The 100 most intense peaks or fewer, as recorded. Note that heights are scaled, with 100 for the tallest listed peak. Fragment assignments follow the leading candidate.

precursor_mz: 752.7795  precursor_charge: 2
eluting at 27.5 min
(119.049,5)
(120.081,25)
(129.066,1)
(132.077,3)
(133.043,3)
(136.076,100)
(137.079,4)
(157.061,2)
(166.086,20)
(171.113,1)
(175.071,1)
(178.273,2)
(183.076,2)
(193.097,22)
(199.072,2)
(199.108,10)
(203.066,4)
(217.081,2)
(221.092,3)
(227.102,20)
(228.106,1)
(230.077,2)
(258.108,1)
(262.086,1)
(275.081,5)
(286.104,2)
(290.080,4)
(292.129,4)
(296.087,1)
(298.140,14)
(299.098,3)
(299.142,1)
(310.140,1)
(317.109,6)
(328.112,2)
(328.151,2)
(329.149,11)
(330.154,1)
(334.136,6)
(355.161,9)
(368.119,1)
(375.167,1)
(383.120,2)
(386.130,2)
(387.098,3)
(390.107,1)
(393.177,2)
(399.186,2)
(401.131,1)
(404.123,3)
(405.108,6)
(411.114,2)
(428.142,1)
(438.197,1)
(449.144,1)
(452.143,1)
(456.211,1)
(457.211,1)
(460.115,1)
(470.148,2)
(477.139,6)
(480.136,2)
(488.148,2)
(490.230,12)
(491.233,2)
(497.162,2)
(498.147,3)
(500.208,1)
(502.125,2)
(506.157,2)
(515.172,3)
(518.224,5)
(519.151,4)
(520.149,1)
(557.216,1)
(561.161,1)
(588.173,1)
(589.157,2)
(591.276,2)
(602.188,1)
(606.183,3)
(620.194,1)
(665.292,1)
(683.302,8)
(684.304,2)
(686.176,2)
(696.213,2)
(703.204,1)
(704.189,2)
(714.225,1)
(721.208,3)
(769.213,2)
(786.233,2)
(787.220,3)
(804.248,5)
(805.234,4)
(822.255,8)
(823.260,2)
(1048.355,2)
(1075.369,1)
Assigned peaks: 120.081 imm. F; 129.066 internal-AG; 133.043 imm. C(cam); 136.076 imm. Y; 137.079 imm. Y 13C; 166.086 y1; 171.113 internal-TP-CO; 175.071 a2; 193.097 internal-GY-CO; 199.072 internal-DT-H2O; 199.108 internal-TP; 203.066 b2; 217.081 internal-DT; 221.092 internal-GY; 227.102 internal-PE; 228.106 internal-PE 13C; 230.077 internal-DN; 258.108 internal-EAG; 262.086 internal-C[+57.0215]E-CO; 275.081 internal-NC[+57.0215]; 290.080 internal-C[+57.0215]E; 292.129 internal-AGY; 298.140 internal-PEA; 299.098 b3-H2O; 299.142 internal-PEA 13C; 310.140 internal-TPE-H2O; 317.109 b3; 328.151 internal-TPE; 329.149 y2; 330.154 y2 13C; 355.161 internal-PEAG; 387.098 internal-C[+57.0215]ED-H2O; 390.107 internal-DNC[+57.0215]; 399.186 internal-TPEA; 404.123 internal-NC[+57.0215]E; 405.108 internal-C[+57.0215]ED; 449.144 a4; 460.115 b4-NH3; 477.139 b4; 506.157 internal-C[+57.0215]EDT; 518.224 internal-PEAGY; 519.151 internal-DNC[+57.0215]E; 588.173 b5-H2O; 589.157 b5-NH3; 606.183 b5; 665.292 y6-H2O; 683.302 y6; 684.304 y6 13C; 703.204 b6-H2O; 704.189 b6-NH3; 721.208 b6; 804.248 b7-H2O; 805.234 b7-NH3; 822.255 b7; 823.260 b7 13C; 1048.355 b9
Candidate: SDNC[+57.0215]EDTPEAGYF
Confidence: almost certain
Mods: carbamidomethylation on C4 | Monoisotopic mass: 1503.5460 Da | Precursor mass error: -1.0 ppm | Backbone bonds with an ion: 9 of 12 | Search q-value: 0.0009 | From protein: Serotransferrin (TF, P02787) | Residues: 434-446 | Organism: Homo sapiens | Termini: one end was not made by the enzyme | Order not shown by the fragments: S1-D2, P8-E9, A10-G11

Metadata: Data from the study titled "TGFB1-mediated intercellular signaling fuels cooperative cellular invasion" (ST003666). The sample was sourced from Homo sapiens. Sample details: material: conditioned medium; strain: follower subpopulation. Digested with trypsin. Tandem mass spectra were obtained on Thermo Orbitrap Fusion Lumos Tribrid by means of HCD fragmentation.